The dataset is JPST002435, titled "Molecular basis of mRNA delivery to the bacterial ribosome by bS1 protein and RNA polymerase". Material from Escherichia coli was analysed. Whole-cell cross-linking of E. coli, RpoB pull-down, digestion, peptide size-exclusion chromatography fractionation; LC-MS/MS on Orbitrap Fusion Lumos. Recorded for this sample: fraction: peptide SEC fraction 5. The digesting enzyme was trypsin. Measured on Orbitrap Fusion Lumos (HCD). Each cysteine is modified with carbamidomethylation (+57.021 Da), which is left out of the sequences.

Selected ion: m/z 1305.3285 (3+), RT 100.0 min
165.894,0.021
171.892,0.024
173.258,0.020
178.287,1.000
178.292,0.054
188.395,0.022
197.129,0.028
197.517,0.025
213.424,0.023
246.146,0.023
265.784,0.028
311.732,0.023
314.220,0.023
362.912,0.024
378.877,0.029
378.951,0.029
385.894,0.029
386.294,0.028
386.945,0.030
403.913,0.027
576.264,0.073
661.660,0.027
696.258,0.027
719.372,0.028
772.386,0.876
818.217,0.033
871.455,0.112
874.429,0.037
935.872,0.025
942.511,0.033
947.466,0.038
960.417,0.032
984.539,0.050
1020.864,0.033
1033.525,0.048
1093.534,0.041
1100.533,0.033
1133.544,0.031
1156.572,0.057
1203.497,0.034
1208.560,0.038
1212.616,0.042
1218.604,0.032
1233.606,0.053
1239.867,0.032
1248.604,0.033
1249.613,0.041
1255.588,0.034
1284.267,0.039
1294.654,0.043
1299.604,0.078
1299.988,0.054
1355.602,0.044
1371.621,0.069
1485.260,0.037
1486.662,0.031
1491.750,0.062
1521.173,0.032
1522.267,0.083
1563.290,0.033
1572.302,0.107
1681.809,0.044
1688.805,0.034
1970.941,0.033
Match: YAENINAGLFDYPVLM[+15.9949]AADILLYQTNLVPVGEDQK 60% / other 40%
Measured neutral mass: 3912.964 Da
What each peak is:
165.894,0.021 (?)
171.892,0.024 (?)
173.258,0.020 (?)
178.287,1.000 (?)
178.292,0.054 (?)
188.395,0.022 (?)
197.129,0.028 (?)
197.517,0.025 (?)
213.424,0.023 (?)
246.146,0.023 (?)
265.784,0.028 (?)
311.732,0.023 (?)
314.220,0.023 (?)
362.912,0.024 (?)
378.877,0.029 (?)
378.951,0.029 (?)
385.894,0.029 (?)
386.294,0.028 (?)
386.945,0.030 (?)
403.913,0.027 (?)
576.264,0.073 (y(5))
661.660,0.027 (?)
696.258,0.027 (?)
719.372,0.028 (?)
772.386,0.876 (y(7))
818.217,0.033 (?)
871.455,0.112 (y(8))
874.429,0.037 (?)
935.872,0.025 (?)
942.511,0.033 (?)
947.466,0.038 (?)
960.417,0.032 (?)
984.539,0.050 (y(9))
1020.864,0.033 (?)
1033.525,0.048 (?)
1093.534,0.041 (b(10))
1100.533,0.033 (?)
1133.544,0.031 (?)
1156.572,0.057 (?)
1203.497,0.034 (?)
1208.560,0.038 (b(11))
1212.616,0.042 (?)
1218.604,0.032 (?)
1233.606,0.053 (?)
1239.867,0.032 (?)
1248.604,0.033 (?)
1249.613,0.041 (?)
1255.588,0.034 (?)
1284.267,0.039 (?)
1294.654,0.043 (?)
1299.604,0.078 (?)
1299.988,0.054 (?)
1355.602,0.044 (?)
1371.621,0.069 (b(12))
1485.260,0.037 (?)
1486.662,0.031 (?)
1491.750,0.062 (?)
1521.173,0.032 (?)
1522.267,0.083 (?)
1563.290,0.033 (?)
1572.302,0.107 (?)
1681.809,0.044 (?)
1688.805,0.034 (?)
1970.941,0.033 (?)